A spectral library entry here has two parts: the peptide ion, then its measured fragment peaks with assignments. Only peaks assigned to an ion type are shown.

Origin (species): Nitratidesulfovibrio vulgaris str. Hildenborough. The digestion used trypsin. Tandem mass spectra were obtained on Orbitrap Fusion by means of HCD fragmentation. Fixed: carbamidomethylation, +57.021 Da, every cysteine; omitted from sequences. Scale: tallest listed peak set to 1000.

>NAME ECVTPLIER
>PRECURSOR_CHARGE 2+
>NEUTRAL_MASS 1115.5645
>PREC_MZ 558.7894
# M/Z|Relative intensity|label
102.055|30|a1
173.129|21|internal VT-CO
175.120|104|y1
183.150|25|internal PL-CO
201.125|78|internal VT
211.145|35|internal PL
262.087|44|a2
272.071|302|b2-H2O
290.082|175|b2
304.163|48|y2
314.196|121|y5²⁺
361.156|23|a3
364.721|24|y6²⁺
371.140|106|b3-H2O
389.149|36|b3
400.220|18|y3-NH3
417.247|74|y3
472.188|155|b4-H2O
530.332|63|y4
610.360|35|y5-NH3
627.386|1000|y5
728.434|475|y6
809.493|21|y7-H2O
827.503|457|y7
How sure: high, 99%

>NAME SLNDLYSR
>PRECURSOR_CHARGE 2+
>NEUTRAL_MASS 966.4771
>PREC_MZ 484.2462
# M/Z|Relative intensity|label
173.129|1000|a2
175.119|60|y1
201.124|113|b2
262.152|72|y2
408.190|76|y3-NH3
425.216|136|y3
538.301|311|y4
653.329|137|y5
767.373|652|y6
How sure: high, 99%

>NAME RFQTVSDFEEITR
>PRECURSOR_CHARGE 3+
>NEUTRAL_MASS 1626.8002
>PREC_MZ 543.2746
# M/Z|Relative intensity|label
102.055|66|immonium E
120.081|724|immonium F
175.120|239|y1
197.129|138|internal IT-H2O
203.067|72|internal SD
215.140|63|internal IT
249.124|55|internal FE-CO
258.141|82|b4-H2O²⁺
259.141|65|y2-NH3
276.168|225|y2
277.119|66|internal FE
304.178|173|b2
307.676|53|b5-H2O²⁺
389.253|308|y3
432.238|342|b3
500.286|54|y4-H2O
505.291|131|a4
515.274|337|b4-H2O
518.295|823|y4
533.286|816|b4
604.359|162|a5
629.326|125|y5-H2O
632.358|294|b5
647.338|708|y5
719.388|77|b6
794.409|402|y6
834.414|1000|b7
909.435|333|y7
978.461|73|y8-H2O
981.482|57|b8
996.465|730|y8
How sure: high, 99%

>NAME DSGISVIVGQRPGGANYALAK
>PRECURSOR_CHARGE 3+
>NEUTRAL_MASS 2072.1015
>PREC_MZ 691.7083
# M/Z|Relative intensity|label
129.103|88|y1-H2O
130.087|64|y1-NH3
136.076|104|immonium Y
147.113|152|y1
159.114|61|internal SV-CO
175.072|103|a2
185.056|158|b2-H2O
185.165|59|internal VI-CO
187.108|68|internal SV
200.140|35|y2-H2O
201.124|40|y2-NH3
203.067|78|b2
213.161|44|internal VI
218.151|273|y2
242.078|506|b3-H2O
258.145|51|internal SGI
260.089|245|b3
300.193|109|internal ISV
331.235|128|y3
345.178|235|a4
355.164|34|b4-H2O
373.172|85|b4
402.273|65|y4
442.195|60|b5-H2O
460.205|53|b5
541.264|49|b6-H2O
623.340|42|y12²⁺
651.852|302|y13²⁺
701.387|363|y14²⁺
757.928|550|y15²⁺
807.463|192|y16²⁺
807.963|247|y16²⁺+i
850.979|874|y17²⁺
851.481|1000|y17²⁺+i
907.518|37|y18²⁺
936.026|39|y19²⁺
961.514|114|y10
1302.688|38|y13
How sure: high, 99%

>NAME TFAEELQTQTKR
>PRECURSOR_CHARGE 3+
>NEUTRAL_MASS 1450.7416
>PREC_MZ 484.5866
# M/Z|Relative intensity|label
101.071|125|immonium Q
102.055|54|immonium E
120.081|776|immonium F
173.093|251|internal AE-CO
175.120|226|y1
201.088|187|internal AE
221.129|1000|a2
231.099|44|internal EE-CO
249.124|124|b2
259.094|42|internal EE
330.131|199|internal AEE
437.761|45|y7²⁺
532.323|54|y4
557.800|73|y9-H2O²⁺
602.323|128|y10²⁺
633.369|353|y5
675.860|131|y11²⁺
744.404|46|y6-NH3
761.430|369|y6
874.515|196|y7
1003.563|47|y8
How sure: high, 99%